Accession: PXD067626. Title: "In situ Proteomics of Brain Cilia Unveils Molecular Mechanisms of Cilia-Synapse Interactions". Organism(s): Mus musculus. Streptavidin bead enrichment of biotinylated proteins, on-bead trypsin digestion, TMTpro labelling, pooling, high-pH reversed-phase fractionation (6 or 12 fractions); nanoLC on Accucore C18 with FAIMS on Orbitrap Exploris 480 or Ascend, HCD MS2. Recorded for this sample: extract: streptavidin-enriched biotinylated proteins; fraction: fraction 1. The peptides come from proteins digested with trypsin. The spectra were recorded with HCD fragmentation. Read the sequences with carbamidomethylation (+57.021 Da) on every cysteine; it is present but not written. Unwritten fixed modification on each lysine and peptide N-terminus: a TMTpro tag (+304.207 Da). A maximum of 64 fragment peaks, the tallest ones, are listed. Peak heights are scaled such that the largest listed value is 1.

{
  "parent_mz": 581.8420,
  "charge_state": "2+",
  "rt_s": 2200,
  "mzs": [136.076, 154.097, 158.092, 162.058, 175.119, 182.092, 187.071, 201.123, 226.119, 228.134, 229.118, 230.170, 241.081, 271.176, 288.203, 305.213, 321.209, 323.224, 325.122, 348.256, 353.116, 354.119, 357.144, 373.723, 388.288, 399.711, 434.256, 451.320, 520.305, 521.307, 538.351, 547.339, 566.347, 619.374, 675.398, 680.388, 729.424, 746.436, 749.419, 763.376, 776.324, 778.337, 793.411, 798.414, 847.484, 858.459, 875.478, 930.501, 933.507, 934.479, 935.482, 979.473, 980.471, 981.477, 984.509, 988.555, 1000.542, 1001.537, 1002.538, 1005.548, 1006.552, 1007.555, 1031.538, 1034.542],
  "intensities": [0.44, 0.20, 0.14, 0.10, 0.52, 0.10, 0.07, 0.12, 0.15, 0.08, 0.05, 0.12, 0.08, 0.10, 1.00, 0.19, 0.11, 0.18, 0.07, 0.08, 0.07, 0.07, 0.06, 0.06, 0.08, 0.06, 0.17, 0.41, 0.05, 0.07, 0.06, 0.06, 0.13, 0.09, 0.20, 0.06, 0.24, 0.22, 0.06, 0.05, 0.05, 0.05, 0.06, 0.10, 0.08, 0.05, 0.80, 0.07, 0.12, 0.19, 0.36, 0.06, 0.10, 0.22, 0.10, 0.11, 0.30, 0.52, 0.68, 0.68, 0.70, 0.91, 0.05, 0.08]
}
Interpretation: ELQAEIR
P(correct): 0.45
Next best: ELQAELR (prob. 0.45)
Leucine and isoleucine cannot be told apart here.
Matched peaks (best match):
mz,ion
288.203,y2
875.478,b5
175.119,y1
729.424,y6
746.436,b4
675.398,b3
305.213,cleaved tag
434.256,b1
158.092,y1-NH3
988.555,b6
271.176,y2-NH3
847.484,a5
547.339,b2
858.459,b5-NH3